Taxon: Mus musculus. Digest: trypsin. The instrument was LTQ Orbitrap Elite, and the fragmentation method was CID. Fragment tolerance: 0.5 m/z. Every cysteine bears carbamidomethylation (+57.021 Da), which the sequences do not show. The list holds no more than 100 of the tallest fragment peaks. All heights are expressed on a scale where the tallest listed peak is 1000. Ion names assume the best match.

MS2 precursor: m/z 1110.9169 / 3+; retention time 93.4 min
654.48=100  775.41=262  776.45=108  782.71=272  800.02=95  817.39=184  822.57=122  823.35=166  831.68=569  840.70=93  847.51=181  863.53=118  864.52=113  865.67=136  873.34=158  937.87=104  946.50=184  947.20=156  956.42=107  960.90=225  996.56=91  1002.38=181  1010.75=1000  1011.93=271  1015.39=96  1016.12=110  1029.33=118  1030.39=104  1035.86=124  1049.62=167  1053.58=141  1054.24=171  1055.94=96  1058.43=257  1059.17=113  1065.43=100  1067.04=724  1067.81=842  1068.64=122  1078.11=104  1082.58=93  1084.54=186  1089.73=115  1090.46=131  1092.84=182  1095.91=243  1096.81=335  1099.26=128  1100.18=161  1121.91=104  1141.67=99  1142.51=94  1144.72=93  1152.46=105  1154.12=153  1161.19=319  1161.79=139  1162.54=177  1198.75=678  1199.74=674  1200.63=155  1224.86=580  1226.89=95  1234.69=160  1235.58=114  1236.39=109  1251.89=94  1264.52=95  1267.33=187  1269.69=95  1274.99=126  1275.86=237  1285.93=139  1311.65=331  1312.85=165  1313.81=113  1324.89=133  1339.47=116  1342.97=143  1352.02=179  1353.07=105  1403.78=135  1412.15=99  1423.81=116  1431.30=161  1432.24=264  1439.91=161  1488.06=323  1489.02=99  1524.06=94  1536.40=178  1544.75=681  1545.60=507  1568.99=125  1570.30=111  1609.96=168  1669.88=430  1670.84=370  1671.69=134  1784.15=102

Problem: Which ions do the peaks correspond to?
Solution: 863.53 (y8+), 1141.67 (y10+ +MF), 1198.75 (y11+ +G), 1311.65 (y12+ +I), 1439.91 (y13+ +Q), 1568.99 (y14+ +E), 1669.88 (y15+ +T), 960.90 (y17++ +HI), 1224.86 (y22++), 1339.47 (y24++ +KT), 654.48 (b6+), 782.71 (b7+ +K), 1324.89 (b12+), 831.68 (b15++ +SHI), 1067.04 (b19++), 1095.91 (b20++ +G), 1161.19 (b21++ +M), 1234.69 (b22++ +F), 1352.02 (b24++ +SF), 1544.75 (b28++), 865.67 (b8-H2O+), 1010.75 (y9+ or b18++), 1312.85 (y12+ iso1), 1670.84 (y15+ iso1)

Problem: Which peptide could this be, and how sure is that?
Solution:
1. ARLEALKTPGTWSHITEQIGMFSFTGLNPK (prob. 0.99)

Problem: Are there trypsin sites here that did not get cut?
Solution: 2 found, after R2 and K7.

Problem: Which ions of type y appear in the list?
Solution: y8, y10, y11, y12, y13, y14, y15, y17, y22 and y24.

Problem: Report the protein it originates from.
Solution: Aspartate aminotransferase, cytoplasmic (Got1, P05201), residues 340 to 369.